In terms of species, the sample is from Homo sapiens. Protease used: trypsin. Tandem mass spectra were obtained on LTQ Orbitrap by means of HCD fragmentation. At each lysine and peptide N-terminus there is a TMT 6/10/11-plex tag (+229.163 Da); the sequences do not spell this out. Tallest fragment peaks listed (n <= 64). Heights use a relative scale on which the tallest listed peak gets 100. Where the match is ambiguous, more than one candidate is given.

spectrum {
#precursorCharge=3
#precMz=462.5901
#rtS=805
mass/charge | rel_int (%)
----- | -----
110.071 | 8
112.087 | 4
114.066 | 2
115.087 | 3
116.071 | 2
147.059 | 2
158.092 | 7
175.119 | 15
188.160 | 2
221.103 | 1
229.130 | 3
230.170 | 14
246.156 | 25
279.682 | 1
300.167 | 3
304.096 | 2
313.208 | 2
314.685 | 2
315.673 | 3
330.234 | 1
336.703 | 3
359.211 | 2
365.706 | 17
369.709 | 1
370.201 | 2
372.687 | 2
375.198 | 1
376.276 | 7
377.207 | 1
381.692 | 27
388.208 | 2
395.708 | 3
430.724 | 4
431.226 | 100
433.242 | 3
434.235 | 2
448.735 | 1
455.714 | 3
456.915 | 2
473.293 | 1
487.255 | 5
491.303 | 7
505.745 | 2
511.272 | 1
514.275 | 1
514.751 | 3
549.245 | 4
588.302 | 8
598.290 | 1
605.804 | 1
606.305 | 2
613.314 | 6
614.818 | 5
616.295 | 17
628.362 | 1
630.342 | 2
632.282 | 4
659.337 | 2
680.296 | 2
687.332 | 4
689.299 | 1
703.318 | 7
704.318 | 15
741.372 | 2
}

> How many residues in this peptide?
The peptide is 7 residues long.

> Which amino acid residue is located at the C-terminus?
Lysine, K.

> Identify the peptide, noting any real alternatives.
1) ERDQHDK (98%)

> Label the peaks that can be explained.
immonium H (110.07); immonium R-17 (112.09); intact tag (230.17); y2(2+) (246.16); y3(2+) (314.69); b3(2+) (315.67); b1 (359.21); y4-18(2+) (369.71); y4-17(2+) (370.20); y1 (376.28); precursor-17(3+) (456.92); y2-18 (473.29); y2 (491.30); b6(2+) (505.75); y6(2+) (514.28); b3-17 (613.31); y3 (628.36); b3 (630.34); b4-17 (741.37)

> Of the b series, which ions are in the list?
b1, b3 and b6.

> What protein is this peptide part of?
GATOR2 complex protein WDR59 (WDR59, Q6PJI9), residues 840 to 846.

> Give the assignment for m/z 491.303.
m/z 491.303 is identified as y2, representing the last 2 residues (DK), charge 1+.

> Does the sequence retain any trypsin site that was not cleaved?
The enzyme failed to cut after R2, giving a count of 1.